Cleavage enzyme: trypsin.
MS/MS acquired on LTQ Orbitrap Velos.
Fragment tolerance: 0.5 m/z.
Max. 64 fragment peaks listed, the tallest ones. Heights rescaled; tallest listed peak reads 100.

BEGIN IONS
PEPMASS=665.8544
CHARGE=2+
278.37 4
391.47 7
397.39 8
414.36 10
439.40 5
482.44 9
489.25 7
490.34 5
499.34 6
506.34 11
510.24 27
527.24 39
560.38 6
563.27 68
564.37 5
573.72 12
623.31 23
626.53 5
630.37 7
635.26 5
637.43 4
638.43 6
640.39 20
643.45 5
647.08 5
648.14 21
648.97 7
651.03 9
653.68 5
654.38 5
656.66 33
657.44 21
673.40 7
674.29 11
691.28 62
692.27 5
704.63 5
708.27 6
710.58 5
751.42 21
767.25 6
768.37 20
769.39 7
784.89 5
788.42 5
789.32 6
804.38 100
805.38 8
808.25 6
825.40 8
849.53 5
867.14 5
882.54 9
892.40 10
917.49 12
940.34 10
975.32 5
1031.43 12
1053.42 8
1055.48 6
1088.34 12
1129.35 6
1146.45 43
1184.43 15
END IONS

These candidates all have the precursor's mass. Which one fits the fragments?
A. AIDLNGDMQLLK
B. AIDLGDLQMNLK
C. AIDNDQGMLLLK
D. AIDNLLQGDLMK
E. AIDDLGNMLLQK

It's D: AIDNLLQGDLMK. Matching the b and y ions to the spectrum gives 7 for A, 5 for B, 9 for C, 19 for D and 5 for E.

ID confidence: 0.99
Assignments: y7+ at 804.38 | y5+ at 563.27 | y6+ at 691.28 | y10+ at 1146.45 | b5+ at 527.24 | p-H2O++ at 656.66 | b5-NH3+ at 510.24 | b6-NH3+ at 623.31 | b7-NH3+ at 751.42 | b7+ at 768.37 | b6+ at 640.39 | b11+ at 1184.43 | y9+ at 1031.43 | y10++ at 573.72 | y8+ at 917.49 | y4+ at 506.34 | y6-NH3+ at 674.29 | b9+ at 940.34 | b4+ at 414.36 | b8+ at 825.40 | b10+ at 1053.42 | y7+ 13C at 805.38 | b7+ 13C at 769.39 | y11++ at 630.37 | y6-H2O+ at 673.40 | y4-NH3+ at 489.25 | b8-NH3+ at 808.25 | a5+ at 499.34 | y6+ 13C at 692.27 | y5+ 13C at 564.37